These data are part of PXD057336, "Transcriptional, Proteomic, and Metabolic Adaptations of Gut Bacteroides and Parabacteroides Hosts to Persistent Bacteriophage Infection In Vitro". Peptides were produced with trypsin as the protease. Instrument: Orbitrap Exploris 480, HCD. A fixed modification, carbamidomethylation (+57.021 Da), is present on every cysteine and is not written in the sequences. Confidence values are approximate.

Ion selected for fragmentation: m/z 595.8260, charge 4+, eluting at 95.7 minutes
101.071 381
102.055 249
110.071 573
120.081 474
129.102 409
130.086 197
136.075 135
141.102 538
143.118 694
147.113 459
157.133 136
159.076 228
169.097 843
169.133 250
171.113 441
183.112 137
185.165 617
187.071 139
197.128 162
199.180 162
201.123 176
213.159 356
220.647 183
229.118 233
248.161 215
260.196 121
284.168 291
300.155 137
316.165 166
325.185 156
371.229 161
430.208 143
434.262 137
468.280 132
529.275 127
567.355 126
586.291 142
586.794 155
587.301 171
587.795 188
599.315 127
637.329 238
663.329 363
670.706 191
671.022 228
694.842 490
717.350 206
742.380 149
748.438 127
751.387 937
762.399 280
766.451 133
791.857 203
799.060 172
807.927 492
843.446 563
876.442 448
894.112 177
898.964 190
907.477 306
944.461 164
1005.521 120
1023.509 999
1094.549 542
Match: VLGTPVQAIIDTEDREIFVHK (0.99)
Chemical formula: C107H174N28O33 | Precursor error: -2.1 ppm | Matched intensity: 44% | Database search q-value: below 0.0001 | Neutral mass: 2379.275 Da
Fragment annotation:
y1	147.11
y2	284.17
y10²⁺	637.33
y11²⁺	694.84
y12²⁺	751.39
y13²⁺	807.93
y14²⁺	843.45
y15²⁺	907.48
b2	213.16
b4	371.23
b5	468.28
b6	567.36
b8	766.45
y1-H2O	129.10
y1-NH3	130.09
y12-H2O²⁺	742.38
y15-NH3²⁺	898.96
b8-H2O	748.44
a2	185.17
int PVQ	325.19
immonium Q	101.07
immonium E	102.06
immonium H	110.07
immonium F	120.08